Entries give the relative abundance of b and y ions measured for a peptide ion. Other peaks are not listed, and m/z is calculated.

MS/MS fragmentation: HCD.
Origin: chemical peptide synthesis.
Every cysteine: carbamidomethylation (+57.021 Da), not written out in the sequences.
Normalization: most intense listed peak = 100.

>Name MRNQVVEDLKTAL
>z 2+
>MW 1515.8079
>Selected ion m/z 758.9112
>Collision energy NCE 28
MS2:
1213.636 = 29 "b10"
1085.541 = 72 "b9"
987.572 = 2 "y9"
972.457 = 71 "b8"
888.504 = 3 "y8"
857.430 = 20 "b7"
789.435 = 3 "y7"
728.387 = 25 "b6"
693.364 = 71 "b12^2"
660.393 = 4 "y6"
657.845 = 100 "b11^2"
629.319 = 15 "b5"
607.322 = 17 "b10^2"
545.366 = 17 "y5"
543.274 = 3 "b9^2"
530.250 = 4 "b4"
486.732 = 18 "b8^2"
432.282 = 19 "y4"
364.697 = 2 "b6^2"
304.187 = 6 "y3"
203.139 = 3 "y2"
132.102 = 1 "y1"

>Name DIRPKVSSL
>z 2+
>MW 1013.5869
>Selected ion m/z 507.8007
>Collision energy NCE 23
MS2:
796.468 = 4 "b7"
786.483 = 1 "y7"
709.436 = 10 "b6"
630.382 = 4 "y6"
610.367 = 3 "b5"
450.287 = 100 "y8^2"
442.253 = 10 "b8^2"
398.737 = 5 "b7^2"
393.745 = 3 "y7^2"
385.219 = 7 "b3"
306.166 = 6 "y3"
229.118 = 2 "b2"
219.134 = 7 "y2"
132.102 = 2 "y1"

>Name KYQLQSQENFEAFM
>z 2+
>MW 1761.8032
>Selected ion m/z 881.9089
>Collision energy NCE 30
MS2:
1466.691 = 17 "b12"
1395.654 = 10 "b11"
1266.611 = 22 "b10"
1119.543 = 36 "b9"
1005.500 = 14 "b8"
876.457 = 20 "b7"
748.399 = 7 "b6"
698.331 = 18 "b11^2"
661.367 = 35 "b5"
633.809 = 56 "b10^2"
560.275 = 19 "b9^2"
533.308 = 22 "b4"
420.224 = 16 "b3"
297.127 = 100 "y2"
292.166 = 6 "b2"
150.058 = 38 "y1"

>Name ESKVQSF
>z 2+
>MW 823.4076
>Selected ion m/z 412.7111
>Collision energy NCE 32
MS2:
659.336 = 5 "b6"
608.340 = 36 "y5"
572.304 = 13 "b5"
444.245 = 25 "b4"
345.177 = 10 "b3"
253.118 = 38 "y2"
217.082 = 22 "b2"
166.086 = 100 "y1"

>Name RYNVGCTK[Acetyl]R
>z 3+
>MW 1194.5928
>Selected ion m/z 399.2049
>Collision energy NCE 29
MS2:
663.324 = 35 "y5"
606.303 = 34 "y4"
590.305 = 17 "b5"
533.283 = 11 "b4"
446.272 = 33 "y3"
434.215 = 100 "b3"
345.224 = 10 "y2"
320.172 = 9 "b2"
303.655 = 4 "y4^2"
295.656 = 2 "b5^2"
175.119 = 18 "y1"

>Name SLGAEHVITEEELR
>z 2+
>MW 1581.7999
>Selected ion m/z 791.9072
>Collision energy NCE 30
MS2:
1382.691 = 12 "y12"
1325.670 = 3 "y11"
1295.611 = 6 "b12"
1254.632 = 12 "y10"
1166.569 = 3 "b11"
1125.590 = 37 "y9"
1037.526 = 2 "b10"
988.531 = 60 "y8"
908.484 = 2 "b9"
889.463 = 100 "y7"
807.436 = 12 "b8"
776.378 = 46 "y6"
748.391 = 9 "y13^2"
694.352 = 31 "b7"
691.849 = 35 "y12^2"
675.331 = 9 "y5"
663.338 = 7 "y11^2"
627.820 = 6 "y10^2"
595.283 = 33 "b6"
563.299 = 34 "y9^2"
546.288 = 11 "y4"
458.225 = 5 "b5"
417.246 = 7 "y3"
329.182 = 7 "b4"
288.203 = 25 "y2"
258.145 = 18 "b3"
201.123 = 8 "b2"
175.119 = 12 "y1"

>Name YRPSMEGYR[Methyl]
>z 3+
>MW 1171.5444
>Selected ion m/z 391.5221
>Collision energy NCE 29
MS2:
764.340 = 1 "b6"
756.334 = 4 "y6"
669.302 = 7 "y5"
635.297 = 34 "b5"
538.262 = 77 "y4"
505.248 = 25 "y8^2"
504.257 = 78 "b4"
409.219 = 100 "y3"
352.198 = 16 "y2"
320.172 = 28 "b2"
318.152 = 3 "b5^2"
252.632 = 3 "b4^2"
189.135 = 41 "y1"

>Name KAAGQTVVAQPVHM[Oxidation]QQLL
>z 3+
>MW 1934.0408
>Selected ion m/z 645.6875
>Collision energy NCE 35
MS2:
1150.658 = 9 "b12"
981.519 = 12 "y8"
954.537 = 21 "b10"
902.480 = 4 "b17^2"
845.938 = 22 "b16^2"
832.943 = 3 "y15^2"
826.478 = 26 "b9"
785.397 = 8 "y6"
781.909 = 23 "b15^2"
755.441 = 57 "b8"
717.880 = 15 "b14^2"
656.373 = 100 "b7"
644.362 = 18 "b13^2"
557.304 = 46 "b6"
456.257 = 17 "b5"
413.743 = 5 "b9^2"
378.224 = 13 "b8^2"
328.690 = 16 "b7^2"
328.198 = 3 "b4"
279.156 = 4 "b6^2"
271.176 = 7 "b3"
245.186 = 32 "y2"
200.139 = 6 "b2"
132.102 = 39 "y1"
110.071 = 30 "imm(H)"

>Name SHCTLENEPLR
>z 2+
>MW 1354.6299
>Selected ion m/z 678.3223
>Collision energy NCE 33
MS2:
1131.546 = 74 "y9"
971.516 = 33 "y8"
870.468 = 14 "y7"
842.346 = 1 "b7"
757.384 = 14 "y6"
728.303 = 3 "b6"
634.806 = 18 "y10^2"
628.341 = 12 "y5"
599.261 = 3 "b5"
566.277 = 1 "y9^2"
514.298 = 3 "y4"
486.177 = 5 "b4"
385.256 = 17 "y3"
385.129 = 20 "b3"
225.098 = 100 "b2"
175.119 = 7 "y1"

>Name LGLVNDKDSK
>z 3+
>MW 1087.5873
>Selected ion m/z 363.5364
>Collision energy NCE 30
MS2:
805.405 = 68 "y7"
706.337 = 100 "y6"
592.294 = 31 "y5"
488.259 = 19 "y9^2"
477.267 = 26 "y4"
459.748 = 7 "y8^2"
403.206 = 28 "y7^2"
353.672 = 10 "y6^2"
349.172 = 21 "y3"
284.197 = 3 "b3"
234.145 = 90 "y2"
171.113 = 57 "b2"
147.113 = 18 "y1"

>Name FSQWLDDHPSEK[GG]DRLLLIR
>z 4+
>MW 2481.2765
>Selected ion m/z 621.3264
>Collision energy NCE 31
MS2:
1060.566 = 15 "y16^2"
967.526 = 28 "y15^2"
910.984 = 36 "y14^2"
853.471 = 16 "y13^2"
795.957 = 41 "y12^2"
779.077 = 55 "y18^3"
750.066 = 15 "y17^3"
727.428 = 100 "y11^2"
707.380 = 96 "y16^3"
678.902 = 13 "y10^2"
645.353 = 64 "y15^3"
607.659 = 33 "y14^3"
570.864 = 3 "y8^2"
569.316 = 15 "y13^3"
549.246 = 3 "b4"
530.974 = 14 "y12^3"
485.288 = 13 "y11^3"
392.282 = 4 "y6^2"
363.166 = 4 "b3"
288.203 = 2 "y2"
235.108 = 17 "b2"
175.119 = 11 "y1"